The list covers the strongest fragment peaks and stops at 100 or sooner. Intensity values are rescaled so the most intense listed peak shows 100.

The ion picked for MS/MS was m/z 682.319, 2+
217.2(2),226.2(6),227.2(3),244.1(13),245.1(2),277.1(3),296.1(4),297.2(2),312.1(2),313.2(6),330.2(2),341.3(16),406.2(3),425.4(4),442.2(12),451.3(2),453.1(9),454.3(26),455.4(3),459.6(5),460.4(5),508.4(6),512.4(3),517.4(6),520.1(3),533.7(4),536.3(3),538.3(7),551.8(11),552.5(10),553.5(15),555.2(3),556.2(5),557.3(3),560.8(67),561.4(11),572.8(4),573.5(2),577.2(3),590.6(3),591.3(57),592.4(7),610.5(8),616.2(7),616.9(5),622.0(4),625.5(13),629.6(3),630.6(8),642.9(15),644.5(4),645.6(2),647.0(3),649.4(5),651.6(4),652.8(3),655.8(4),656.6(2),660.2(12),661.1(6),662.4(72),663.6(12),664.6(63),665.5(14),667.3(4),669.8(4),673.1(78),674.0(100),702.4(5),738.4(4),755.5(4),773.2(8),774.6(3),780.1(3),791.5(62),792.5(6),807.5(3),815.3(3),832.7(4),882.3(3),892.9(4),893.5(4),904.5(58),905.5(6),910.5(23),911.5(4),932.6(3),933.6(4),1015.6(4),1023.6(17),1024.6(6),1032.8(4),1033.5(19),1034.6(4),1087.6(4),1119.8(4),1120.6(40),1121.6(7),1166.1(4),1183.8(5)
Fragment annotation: 341.3: y2 +C[+57.0215]R[+6.0201]; 454.3: y3 +L; 591.3: y4 +H; 662.4: y5 +A; 791.5: y6 +E; 904.5: y7 +L; 453.1: y7^2+; 1033.5: y8 +E; 1120.6: y9 +S; 560.8: y9^2+; 625.5: y10^2+ +E; 244.1: b2 +NE; 702.4: b6; 910.5: b8 +AH; 1023.6: b9 +L; 1015.6: y8-H2O; 226.2: b2-H2O; 313.2: b3-H2O; 442.2: b4-H2O; 755.5: b7-H2O; 673.1: precursor-H2O^2+; 455.4: y3 iso1; 592.4: y4 iso1; 792.5: y6 iso1; 905.5: y7 iso1; 911.5: b8 iso1; 1024.6: b9 iso1; 1034.6: y8 iso1; 1121.6: y9 iso1
Suggested sequence: NESELEAHLC[+57.0215]R[+6.0201] - almost certain, 99%
Modified residues: carbamidomethylation on C10 and a heavy SILAC label on R11 | Chemical formula: C48[13C]6H88N18O21S | Monoisotopic mass: 1362.6293 Da | Explained intensity: 57% | Backbone bonds with an ion: 9 of 10 | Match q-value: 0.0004 | Taxon: Mus musculus

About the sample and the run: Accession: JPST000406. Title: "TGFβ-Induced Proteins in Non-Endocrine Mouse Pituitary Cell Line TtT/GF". The sample analysed here came from Mus musculus. Recorded for this sample: strain: TtT/GF; material: cultured cells; silac mix: vehicle (light) and TGFβ (heavy); fraction: fraction 4. Cleavage enzyme: trypsin. Run on LTQ Orbitrap. Low-resolution MS/MS; allow 0.5 m/z on fragment masses.